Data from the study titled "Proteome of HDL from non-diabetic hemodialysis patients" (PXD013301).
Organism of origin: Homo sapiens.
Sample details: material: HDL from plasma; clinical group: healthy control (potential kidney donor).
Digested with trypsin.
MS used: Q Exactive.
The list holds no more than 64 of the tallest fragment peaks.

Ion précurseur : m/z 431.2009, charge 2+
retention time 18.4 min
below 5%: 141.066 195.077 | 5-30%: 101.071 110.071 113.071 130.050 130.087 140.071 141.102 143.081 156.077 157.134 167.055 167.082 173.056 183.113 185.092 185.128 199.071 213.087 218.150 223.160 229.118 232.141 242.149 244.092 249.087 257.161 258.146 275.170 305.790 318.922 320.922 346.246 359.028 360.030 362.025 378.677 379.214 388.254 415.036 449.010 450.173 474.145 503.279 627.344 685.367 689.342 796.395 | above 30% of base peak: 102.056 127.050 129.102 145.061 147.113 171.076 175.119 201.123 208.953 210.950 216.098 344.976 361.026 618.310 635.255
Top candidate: (+57.02)-DADDLQK [0.75] or D(+57.02)ADDLQK [0.15]
These differ only in where the modification sits.
Protein match: Apolipoprotein E (APOE, P02649); Organism: Homo sapiens; Measured neutral mass: 860.387 Da
Peak assignments, taking the likeliest candidate: Imm-Q 101.071 | y1-H2O 129.102 | y1-NH3 130.087 | a1 145.061 | y1 147.113 | b1 173.056 | a2 216.098 | b2 244.092 | y2-H2O 257.161 | y2-NH3 258.146 | y2 275.170 | y3 388.254 | b4 474.145 | y4 503.279 | y5 618.310 | y6 689.342